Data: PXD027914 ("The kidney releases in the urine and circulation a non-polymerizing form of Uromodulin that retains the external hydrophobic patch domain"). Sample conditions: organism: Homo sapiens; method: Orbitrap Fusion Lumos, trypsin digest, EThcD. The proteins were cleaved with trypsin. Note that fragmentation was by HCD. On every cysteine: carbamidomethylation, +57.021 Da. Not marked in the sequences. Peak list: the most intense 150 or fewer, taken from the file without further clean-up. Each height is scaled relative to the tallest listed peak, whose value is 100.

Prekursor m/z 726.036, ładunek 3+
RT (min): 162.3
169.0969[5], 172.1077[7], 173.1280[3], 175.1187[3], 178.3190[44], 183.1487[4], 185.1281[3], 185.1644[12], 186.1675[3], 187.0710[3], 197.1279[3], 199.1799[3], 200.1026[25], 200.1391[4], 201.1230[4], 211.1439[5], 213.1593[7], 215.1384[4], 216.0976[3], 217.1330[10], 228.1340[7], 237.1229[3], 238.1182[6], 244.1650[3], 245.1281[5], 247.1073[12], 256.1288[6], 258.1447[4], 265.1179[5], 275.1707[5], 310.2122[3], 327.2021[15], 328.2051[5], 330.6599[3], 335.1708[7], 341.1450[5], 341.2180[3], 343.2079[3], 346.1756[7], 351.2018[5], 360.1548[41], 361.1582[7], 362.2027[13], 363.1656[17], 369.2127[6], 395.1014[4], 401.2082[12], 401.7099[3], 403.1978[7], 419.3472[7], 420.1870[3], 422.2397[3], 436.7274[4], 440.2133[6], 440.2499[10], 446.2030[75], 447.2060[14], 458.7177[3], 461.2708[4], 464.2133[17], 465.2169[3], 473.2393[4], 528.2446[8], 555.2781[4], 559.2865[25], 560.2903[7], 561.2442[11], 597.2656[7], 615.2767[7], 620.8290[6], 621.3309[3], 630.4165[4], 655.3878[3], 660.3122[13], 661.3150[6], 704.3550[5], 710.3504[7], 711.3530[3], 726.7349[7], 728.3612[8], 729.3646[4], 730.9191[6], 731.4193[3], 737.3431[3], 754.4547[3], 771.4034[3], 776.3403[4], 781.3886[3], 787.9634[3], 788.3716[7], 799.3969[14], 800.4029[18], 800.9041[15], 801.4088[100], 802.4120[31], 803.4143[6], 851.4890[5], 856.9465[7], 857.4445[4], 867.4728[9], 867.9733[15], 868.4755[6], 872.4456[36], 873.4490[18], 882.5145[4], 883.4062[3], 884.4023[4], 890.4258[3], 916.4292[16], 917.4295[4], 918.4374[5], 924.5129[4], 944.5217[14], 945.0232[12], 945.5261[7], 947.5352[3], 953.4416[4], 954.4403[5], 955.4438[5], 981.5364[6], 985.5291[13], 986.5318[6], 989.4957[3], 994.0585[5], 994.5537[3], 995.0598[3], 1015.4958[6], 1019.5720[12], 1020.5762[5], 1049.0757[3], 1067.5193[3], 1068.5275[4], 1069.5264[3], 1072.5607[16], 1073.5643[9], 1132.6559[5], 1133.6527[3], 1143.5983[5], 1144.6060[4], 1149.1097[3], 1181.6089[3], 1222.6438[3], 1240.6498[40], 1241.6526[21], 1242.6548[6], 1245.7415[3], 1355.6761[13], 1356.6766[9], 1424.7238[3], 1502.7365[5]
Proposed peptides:
  [Carbamyl]-GVYTIPFDPASLAPNEVSQK 85%
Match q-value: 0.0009; Precursor neutral mass: 2175.086 Da; Stretches of unproven order: G1-V2, N15-E16, Q19-K20
Peaks accounted for: 169.0969 (int. PA), 172.1077 (a2), 173.1280 (int. SL-CO), 183.1487 (int. IP-CO), 185.1281 (int. LA), 197.1279 (int. TI-H2O), 200.1026 (b2), 201.1230 (int. SL), 211.1439 (int. IP), 215.1384 (int. TI), 216.0976 (int. SQ), 217.1330 (int. PF-CO), 237.1229 (int. YT-CO), 238.1182 (int. PAS-H2O), 245.1281 (int. PF), 247.1073 (int. YT-H2O), 256.1288 (int. PAS), 258.1447 (y2-NH3), 265.1179 (int. YT), 275.1707 (y2), 335.1708 (a3), 341.1450 (int. PNE), 360.1548 (int. PFD), 361.1582 (int. PFD 13C), 362.2027 (y3), 363.1656 (b3), 369.2127 (int. PASL), 401.2082 (y7^2+), 401.7099 (y7^2+ 13C), 436.7274 (y8^2+), 440.2133 (int. PNEV), 440.2499 (int. PASLA), 446.2030 (b4-H2O), 447.2060 (b4-H2O 13C), 461.2708 (y4), 464.2133 (b4), 465.2169 (b4 13C), 473.2393 (int. IPFD), 528.2446 (int. PFDPA), 559.2865 (b5-H2O), 560.2903 (b5-H2O 13C), 615.2767 (int. PFDPAS), 620.8290 (y12^2+), 621.3309 (y12^2+ 13C), 704.3550 (y6), 800.4029 (y15^2+), 800.9041 (y15^2+ 13C), 801.4088 (y7), 802.4120 (y7 13C), 803.4143 (y7 13C2), 856.9465 (y16^2+), 857.4445 (y16^2+ 13C), 872.4456 (y8), 873.4490 (y8 13C), 918.4374 (b8-H2O), 985.5291 (y9), 986.5318 (y9 13C), 1015.4958 (b9-H2O), 1072.5607 (y10), 1073.5643 (y10 13C), 1143.5983 (y11), 1144.6060 (y11 13C), 1222.6438 (y12-H2O), 1240.6498 (y12), 1241.6526 (y12 13C), 1242.6548 (y12 13C2), 1355.6761 (y13), 1356.6766 (y13 13C), 1502.7365 (y14)